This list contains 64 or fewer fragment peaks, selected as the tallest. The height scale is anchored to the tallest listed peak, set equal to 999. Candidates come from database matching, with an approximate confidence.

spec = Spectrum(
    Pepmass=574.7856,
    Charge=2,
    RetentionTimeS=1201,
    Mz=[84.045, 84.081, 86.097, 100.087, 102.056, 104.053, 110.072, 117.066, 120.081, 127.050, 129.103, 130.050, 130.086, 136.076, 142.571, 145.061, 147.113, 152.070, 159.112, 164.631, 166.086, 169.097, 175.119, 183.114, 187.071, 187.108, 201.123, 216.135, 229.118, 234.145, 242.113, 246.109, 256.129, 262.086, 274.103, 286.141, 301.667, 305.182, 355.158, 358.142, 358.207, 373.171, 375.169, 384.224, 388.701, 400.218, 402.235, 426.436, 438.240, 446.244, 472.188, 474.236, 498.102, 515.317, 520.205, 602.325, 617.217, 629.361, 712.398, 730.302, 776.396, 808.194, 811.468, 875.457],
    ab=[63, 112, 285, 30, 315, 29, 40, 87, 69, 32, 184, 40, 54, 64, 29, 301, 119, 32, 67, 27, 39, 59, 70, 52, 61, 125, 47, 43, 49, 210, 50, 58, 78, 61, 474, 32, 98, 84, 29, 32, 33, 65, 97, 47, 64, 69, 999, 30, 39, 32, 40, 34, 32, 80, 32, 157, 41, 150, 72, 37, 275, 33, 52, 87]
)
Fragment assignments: y1 (147.113); y2 (234.145); y3 (305.182); y4 (402.235); y5 (515.317); y6 (629.361); y7 (776.396); y7 2+ (388.701); y8 (875.457); y8 2+ (438.240); b2 (145.061); b3 (274.103); b4 (373.171); b5 (520.205); y1-H2O (129.103); y1-NH3 (130.086); y2-H2O (216.135); y4-H2O (384.224); y7-CH4SO (712.398); y8-CH4SO (811.468); b2-H2O (127.050); b4-H2O (355.158); b6-NH3 (617.217); b7-NH3 (730.302); a2 (117.066); a3 (246.109); PA internal (169.097); GE internal (187.071); EV-CO internal (201.123); EV internal (229.118); PAS internal (256.129); M[+15.9949]N internal (262.086); GEV internal (286.141); M[+15.9949]NI internal (375.169); VM[+15.9949]NI internal (474.236); imm. E-H2O (84.045); imm. K-NH3 (84.081); imm. L/I (86.097); imm. E (102.056); imm. M (104.053)
Possible identities:
* SGEVM[+15.9949]NIPASK 99%
Modified residues: oxidation on M5; Elemental formula: C47H81N13O18S; Calculated mass: 1147.5543 Da; Explained intensity: 80%; Bonds covered: 9 of 10; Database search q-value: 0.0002; Measured neutral mass: 1147.557 Da

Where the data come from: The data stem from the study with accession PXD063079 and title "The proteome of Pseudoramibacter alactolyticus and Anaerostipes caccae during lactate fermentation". Species listed for the study: Anaerostipes caccae and Pseudoramibacter alactolyticus. Experimental condition: material: cells; time: mid-exponential phase. Proteins were cut into peptides with trypsin. Instrument and fragmentation method: Q Exactive, HCD.